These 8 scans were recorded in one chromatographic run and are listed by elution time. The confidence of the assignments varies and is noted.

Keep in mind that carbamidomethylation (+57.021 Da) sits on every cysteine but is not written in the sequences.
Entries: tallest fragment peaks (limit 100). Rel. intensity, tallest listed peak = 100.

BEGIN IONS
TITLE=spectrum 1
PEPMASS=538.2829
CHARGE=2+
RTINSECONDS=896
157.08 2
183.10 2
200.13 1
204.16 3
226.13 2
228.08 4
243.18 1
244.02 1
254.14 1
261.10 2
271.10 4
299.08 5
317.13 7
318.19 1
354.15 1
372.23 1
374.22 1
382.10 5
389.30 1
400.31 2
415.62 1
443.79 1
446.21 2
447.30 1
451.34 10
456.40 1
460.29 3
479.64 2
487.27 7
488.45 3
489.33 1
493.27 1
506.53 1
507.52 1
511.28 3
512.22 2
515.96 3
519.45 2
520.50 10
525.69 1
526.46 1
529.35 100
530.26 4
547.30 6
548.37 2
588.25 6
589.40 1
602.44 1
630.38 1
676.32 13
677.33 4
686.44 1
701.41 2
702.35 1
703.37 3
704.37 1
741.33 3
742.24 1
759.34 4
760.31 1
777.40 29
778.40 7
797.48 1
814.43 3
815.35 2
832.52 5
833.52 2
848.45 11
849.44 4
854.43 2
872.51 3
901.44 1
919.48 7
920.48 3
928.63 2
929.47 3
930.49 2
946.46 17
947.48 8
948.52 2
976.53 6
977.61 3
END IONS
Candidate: no confident match

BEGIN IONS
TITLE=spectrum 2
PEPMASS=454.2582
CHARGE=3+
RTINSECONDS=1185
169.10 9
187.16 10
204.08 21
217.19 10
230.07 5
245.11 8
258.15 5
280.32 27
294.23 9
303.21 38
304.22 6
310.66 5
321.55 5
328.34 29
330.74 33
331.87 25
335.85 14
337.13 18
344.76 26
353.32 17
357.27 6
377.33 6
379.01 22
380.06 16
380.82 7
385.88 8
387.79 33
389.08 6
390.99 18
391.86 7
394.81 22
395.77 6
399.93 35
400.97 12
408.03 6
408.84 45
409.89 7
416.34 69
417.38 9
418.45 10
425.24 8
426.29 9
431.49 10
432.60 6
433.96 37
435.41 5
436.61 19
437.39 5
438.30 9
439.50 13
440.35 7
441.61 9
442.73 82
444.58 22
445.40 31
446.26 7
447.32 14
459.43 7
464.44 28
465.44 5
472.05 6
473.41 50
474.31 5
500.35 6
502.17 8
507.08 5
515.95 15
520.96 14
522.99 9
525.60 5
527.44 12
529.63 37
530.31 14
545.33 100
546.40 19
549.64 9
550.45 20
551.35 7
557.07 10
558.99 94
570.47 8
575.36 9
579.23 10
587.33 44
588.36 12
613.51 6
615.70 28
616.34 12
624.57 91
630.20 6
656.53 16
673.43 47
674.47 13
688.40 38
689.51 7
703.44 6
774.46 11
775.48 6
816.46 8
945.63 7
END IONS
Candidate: none found

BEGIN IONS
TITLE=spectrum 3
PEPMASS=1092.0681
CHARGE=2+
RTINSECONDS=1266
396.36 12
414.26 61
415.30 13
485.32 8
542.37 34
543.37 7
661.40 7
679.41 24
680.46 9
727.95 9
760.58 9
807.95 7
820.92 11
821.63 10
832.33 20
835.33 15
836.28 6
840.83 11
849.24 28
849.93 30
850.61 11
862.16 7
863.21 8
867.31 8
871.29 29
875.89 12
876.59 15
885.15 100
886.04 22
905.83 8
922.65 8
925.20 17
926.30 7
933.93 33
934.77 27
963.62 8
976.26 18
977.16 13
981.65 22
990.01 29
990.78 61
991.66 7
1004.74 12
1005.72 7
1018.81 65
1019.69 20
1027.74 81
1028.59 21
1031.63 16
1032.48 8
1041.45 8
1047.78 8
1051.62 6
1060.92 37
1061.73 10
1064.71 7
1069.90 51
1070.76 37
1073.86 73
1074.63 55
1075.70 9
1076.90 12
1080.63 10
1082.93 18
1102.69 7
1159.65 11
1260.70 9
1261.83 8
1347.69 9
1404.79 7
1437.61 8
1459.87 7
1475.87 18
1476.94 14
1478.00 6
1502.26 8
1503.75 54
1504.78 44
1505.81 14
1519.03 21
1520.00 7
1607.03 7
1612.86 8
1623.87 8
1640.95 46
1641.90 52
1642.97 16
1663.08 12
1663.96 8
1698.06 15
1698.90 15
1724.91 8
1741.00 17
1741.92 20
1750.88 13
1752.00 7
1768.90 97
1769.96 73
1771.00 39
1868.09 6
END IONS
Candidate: TTIGFGSPNRAGTSGVHGAPLGK via the M+1 peak
How sure: good, 90%
Mods: none | Elemental formula: C94H152N30O30 | Bonds covered: 12 of 22
Fragment ions: 414.26 -> y4, 485.32 -> y5, 542.37 -> y6, 679.41 -> y7, 922.65 -> y10, 1080.63 -> y12, 933.93 -> y20++, 990.78 -> y21++, 1031.63 -> b10, 1102.69 -> b11, 1159.65 -> b12, 1260.70 -> b13, 1347.69 -> b14, 1503.75 -> b16, 1640.95 -> b17, 820.92 -> b17++, 1768.90 -> b19, 885.15 -> b19++, 1018.81 -> b22++, 396.36 -> y4-H2O, 661.40 -> y7-H2O, 1623.87 -> b17-NH3, 1750.88 -> b19-H2O, 1612.86 -> a17, 415.30 -> y4 M+1, 543.37 -> y6 M+1, 680.46 -> y7 M+1, 1032.48 -> b10 M+1, 1261.83 -> b13 M+1, 1504.78 -> b16 M+1, 1641.90 -> b17 M+1, 1769.96 -> b19 M+1

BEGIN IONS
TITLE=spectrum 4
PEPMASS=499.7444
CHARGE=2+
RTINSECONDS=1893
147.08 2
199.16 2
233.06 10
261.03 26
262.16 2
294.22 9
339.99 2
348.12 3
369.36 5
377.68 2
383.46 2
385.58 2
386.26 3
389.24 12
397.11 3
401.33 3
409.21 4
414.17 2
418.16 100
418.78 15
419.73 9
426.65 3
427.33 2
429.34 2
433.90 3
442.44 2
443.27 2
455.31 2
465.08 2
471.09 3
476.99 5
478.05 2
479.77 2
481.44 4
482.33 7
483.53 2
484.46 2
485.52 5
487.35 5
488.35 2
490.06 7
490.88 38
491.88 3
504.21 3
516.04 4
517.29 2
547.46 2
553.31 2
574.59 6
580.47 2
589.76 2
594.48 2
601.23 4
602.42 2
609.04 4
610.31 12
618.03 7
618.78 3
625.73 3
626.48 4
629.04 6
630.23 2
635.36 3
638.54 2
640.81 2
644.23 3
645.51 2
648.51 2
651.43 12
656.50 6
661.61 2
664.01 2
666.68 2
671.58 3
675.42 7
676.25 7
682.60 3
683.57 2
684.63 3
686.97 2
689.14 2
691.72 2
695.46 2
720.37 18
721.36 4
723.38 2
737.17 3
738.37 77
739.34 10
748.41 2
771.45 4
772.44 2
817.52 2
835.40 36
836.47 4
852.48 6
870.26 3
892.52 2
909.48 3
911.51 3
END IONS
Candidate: YPSFDIQ(deam)K
How sure: firm, 99%
Mods: deamidation on Q7 | Elemental formula: C47H67N9O15 | Bonds covered: 6 of 7
Fragment ions: 389.24 -> y3, 504.21 -> y4, 651.43 -> y5, 738.37 -> y6, 835.40 -> y7, 418.16 -> y7++, 261.03 -> b2, 348.12 -> b3, 610.31 -> b5, 852.48 -> b7, 720.37 -> y6-H2O, 233.06 -> a2, 490.88 -> parent-H2O++, 739.34 -> y6 M+1, 836.47 -> y7 M+1

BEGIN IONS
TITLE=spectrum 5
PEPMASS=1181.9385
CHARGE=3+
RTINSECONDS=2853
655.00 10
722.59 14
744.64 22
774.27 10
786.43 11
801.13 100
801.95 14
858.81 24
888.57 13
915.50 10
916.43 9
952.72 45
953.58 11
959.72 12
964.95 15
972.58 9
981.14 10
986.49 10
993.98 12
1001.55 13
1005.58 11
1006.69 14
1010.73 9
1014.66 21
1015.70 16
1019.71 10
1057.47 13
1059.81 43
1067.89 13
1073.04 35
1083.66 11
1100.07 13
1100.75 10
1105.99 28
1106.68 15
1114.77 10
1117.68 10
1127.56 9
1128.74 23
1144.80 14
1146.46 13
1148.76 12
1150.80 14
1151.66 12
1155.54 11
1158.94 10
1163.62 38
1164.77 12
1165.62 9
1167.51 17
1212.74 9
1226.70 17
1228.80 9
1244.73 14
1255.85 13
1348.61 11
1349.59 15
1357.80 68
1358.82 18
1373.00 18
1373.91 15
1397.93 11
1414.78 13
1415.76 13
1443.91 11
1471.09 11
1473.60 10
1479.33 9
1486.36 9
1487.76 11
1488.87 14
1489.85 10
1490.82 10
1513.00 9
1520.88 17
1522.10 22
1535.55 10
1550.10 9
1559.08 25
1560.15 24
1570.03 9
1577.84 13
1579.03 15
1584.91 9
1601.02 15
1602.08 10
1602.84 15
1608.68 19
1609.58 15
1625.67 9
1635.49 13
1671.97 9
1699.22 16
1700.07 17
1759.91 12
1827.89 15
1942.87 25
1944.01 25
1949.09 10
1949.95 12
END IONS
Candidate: EVVVCQDQLVTSRTPDDIPAFN(deam)RESLALLEK
How sure: tentative, 60%
Other possibilities: EVVVCQDQ(deam)LVTSRTPDDIPAFNRESLALLEK [speculative, 15%]
Localization is not certain.
Fragment ions, assuming the first: 1488.87 -> y13, 964.95 -> y17++, 1357.80 -> y24++, 1479.33 -> y26++, 1073.04 -> y28+++, 1827.89 -> b16, 1942.87 -> b17, 1486.36 -> b26++, 1584.91 -> y14-NH3, 1489.85 -> y13 M+1, 1944.01 -> b17 M+1

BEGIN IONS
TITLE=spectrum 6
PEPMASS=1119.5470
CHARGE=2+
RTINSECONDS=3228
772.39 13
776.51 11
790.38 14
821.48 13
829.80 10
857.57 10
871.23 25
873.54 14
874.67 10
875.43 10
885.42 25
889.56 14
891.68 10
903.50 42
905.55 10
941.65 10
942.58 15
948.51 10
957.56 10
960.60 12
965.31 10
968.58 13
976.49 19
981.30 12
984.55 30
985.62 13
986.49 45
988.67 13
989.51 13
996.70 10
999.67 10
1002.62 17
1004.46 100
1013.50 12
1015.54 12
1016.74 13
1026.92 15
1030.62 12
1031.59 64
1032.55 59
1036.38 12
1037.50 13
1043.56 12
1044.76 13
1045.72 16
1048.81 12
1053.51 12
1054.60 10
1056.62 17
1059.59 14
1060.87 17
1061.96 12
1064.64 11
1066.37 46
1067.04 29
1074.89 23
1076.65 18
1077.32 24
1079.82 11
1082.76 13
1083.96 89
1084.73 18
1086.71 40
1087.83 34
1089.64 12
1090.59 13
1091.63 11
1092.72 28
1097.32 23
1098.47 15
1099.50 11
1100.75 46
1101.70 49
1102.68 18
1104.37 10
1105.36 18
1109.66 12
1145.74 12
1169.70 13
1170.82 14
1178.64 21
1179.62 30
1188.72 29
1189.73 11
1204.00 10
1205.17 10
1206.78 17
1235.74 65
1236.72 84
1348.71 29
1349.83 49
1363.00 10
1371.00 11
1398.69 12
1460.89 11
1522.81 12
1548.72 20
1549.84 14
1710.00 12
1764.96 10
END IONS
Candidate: GTGVDVCTVIGFPLGAN(deam)TTETK
How sure: tentative, 55%
Other possibilities: GTGVDVCTVIGFPLGANTTETK via the M+1 peak [speculative, 5%]
Deamidation and a 13C precursor both add about 1 Da.
Fragment ions, assuming the first: 1179.62 -> y11, 1236.72 -> y12, 1349.83 -> y13, 1710.00 -> y16, 790.38 -> b8, 889.56 -> b9, 1002.62 -> b10, 1059.59 -> b11, 1206.78 -> b12, 772.39 -> b8-H2O, 984.55 -> b10-H2O, 1188.72 -> b12-H2O, 1398.69 -> b14-H2O, 985.62 -> b10-H2O M+1, 1189.73 -> b12-H2O M+1

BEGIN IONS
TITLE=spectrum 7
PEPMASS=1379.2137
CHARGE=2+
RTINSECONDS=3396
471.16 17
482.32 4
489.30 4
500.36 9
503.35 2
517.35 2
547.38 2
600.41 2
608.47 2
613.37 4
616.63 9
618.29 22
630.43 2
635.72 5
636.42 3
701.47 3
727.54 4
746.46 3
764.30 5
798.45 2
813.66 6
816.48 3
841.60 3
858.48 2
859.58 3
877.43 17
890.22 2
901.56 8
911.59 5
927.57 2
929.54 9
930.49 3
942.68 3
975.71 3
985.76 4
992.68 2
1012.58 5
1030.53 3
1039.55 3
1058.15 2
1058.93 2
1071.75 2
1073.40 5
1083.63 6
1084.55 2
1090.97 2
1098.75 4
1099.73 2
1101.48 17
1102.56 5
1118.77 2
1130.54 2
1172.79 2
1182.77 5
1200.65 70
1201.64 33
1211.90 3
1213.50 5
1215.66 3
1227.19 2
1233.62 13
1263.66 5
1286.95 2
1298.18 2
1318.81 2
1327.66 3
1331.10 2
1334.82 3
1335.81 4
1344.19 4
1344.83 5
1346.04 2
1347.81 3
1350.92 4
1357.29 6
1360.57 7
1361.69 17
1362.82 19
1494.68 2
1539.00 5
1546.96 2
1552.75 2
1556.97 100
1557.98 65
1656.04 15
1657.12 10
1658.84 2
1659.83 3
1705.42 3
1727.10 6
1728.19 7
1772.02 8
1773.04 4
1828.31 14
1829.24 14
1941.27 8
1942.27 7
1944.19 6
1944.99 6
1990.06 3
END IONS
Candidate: HAYEEADITAVPTFIIGDTVIPGAAGK via the M+1 peak
How sure: firm, 99%
Mods: none | Elemental formula: C125H194N30O40 | Bonds covered: 12 of 26
Fragment ions: 500.36 -> y6, 813.66 -> y9, 985.76 -> y11, 1098.75 -> y12, 1211.90 -> y13, 1556.97 -> y16, 1656.04 -> y17, 1727.10 -> y18, 1828.31 -> y19, 1941.27 -> y20, 630.43 -> b5, 701.47 -> b6, 816.48 -> b7, 929.54 -> b8, 1030.53 -> b9, 1101.48 -> b10, 1200.65 -> b11, 1658.84 -> b15, 1772.02 -> b16, 1944.19 -> b18, 482.32 -> y6-H2O, 1539.00 -> y16-H2O, 798.45 -> b7-H2O, 1012.58 -> b9-H2O, 1083.63 -> b10-H2O, 1182.77 -> b11-H2O, 901.56 -> a8, 930.49 -> b8 M+1, 1099.73 -> y12 M+1, 1102.56 -> b10 M+1, 1201.64 -> b11 M+1, 1557.98 -> y16 M+1, 1657.12 -> y17 M+1, 1728.19 -> y18 M+1, 1773.04 -> b16 M+1, 1829.24 -> y19 M+1, 1942.27 -> y20 M+1

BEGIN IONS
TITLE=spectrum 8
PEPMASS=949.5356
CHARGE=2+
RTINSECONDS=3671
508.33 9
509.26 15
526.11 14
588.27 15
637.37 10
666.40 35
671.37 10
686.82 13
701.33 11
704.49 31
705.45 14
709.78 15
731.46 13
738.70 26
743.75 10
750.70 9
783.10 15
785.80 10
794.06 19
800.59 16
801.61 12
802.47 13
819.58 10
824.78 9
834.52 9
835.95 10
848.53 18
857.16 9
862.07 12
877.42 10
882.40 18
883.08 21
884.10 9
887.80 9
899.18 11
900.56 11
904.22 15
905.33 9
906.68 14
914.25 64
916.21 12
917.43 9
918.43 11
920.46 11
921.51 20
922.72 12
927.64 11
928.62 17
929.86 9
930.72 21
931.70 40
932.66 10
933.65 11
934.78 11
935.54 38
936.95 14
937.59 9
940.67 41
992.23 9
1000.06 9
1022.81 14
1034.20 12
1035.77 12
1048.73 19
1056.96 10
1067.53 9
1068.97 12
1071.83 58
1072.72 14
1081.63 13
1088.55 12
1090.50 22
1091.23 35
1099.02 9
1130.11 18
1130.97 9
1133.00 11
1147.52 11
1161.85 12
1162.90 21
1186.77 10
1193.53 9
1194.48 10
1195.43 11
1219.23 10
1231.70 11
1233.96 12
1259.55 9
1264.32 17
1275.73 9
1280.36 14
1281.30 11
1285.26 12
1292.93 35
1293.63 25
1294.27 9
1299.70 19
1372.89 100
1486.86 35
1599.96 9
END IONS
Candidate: QGILNPLNLSFIIEQAK
How sure: firm, 99%
Mods: none | Elemental formula: C87H144N22O25 | Bonds covered: 10 of 16
Fragment ions: 588.27 -> y5, 701.33 -> y6, 848.53 -> y7, 935.54 -> y8, 1048.73 -> y9, 1275.73 -> y11, 1372.89 -> y12, 1486.86 -> y13, 1599.96 -> y14, 800.59 -> y14++, 857.16 -> y15++, 508.33 -> b5-H2O, 509.26 -> b5-NH3, 940.67 -> parent-H2O++

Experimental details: Organism: Bacillus subtilis subsp. subtilis str. 168. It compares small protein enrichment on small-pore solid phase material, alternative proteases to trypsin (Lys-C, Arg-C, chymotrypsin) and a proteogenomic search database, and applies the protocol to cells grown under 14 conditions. Recorded for this sample: strain: 168 trp+; material: cells (intracellular proteins); extract: Lys-C digest; method: LTQ Orbitrap Elite, CID. Protein cleavage by trypsin. Tandem mass spectra were obtained by CID. Fragment tolerance: 0.5 m/z.